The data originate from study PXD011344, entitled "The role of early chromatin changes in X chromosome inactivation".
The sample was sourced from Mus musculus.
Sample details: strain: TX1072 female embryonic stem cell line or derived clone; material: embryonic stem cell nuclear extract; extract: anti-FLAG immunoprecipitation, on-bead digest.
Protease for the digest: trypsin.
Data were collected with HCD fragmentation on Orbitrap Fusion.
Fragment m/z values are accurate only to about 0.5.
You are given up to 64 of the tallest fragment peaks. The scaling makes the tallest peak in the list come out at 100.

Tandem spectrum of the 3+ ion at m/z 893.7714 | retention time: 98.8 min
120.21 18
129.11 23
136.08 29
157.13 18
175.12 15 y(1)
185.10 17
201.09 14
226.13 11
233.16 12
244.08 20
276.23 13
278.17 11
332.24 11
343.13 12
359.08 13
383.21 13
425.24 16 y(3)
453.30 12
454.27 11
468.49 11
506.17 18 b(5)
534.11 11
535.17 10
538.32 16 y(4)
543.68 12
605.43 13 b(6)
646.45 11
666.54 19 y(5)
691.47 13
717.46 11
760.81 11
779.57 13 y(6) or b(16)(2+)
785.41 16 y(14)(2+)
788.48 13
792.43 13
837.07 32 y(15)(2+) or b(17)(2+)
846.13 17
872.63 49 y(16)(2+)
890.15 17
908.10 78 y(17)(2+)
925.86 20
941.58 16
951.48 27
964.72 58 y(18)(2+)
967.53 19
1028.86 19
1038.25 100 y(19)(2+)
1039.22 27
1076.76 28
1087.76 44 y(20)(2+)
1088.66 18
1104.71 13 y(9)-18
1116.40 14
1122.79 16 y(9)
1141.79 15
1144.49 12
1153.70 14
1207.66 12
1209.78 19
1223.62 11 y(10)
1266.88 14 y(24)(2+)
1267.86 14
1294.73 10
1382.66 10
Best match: FDDGAVFLAACSSGDTDEVLKLLHR
Estimated confidence: firm
Other contenders: none
Calculated mass: 2678.3010 Da; Precursor mass error: -3.2 ppm; Share of listed intensity explained: 43%; From protein: Protein phosphatase 1 regulatory subunit 12A (Ppp1r12a, Q9DBR7); Location: 38-62; Organism: Mus musculus; Measured neutral mass: 2678.292 Da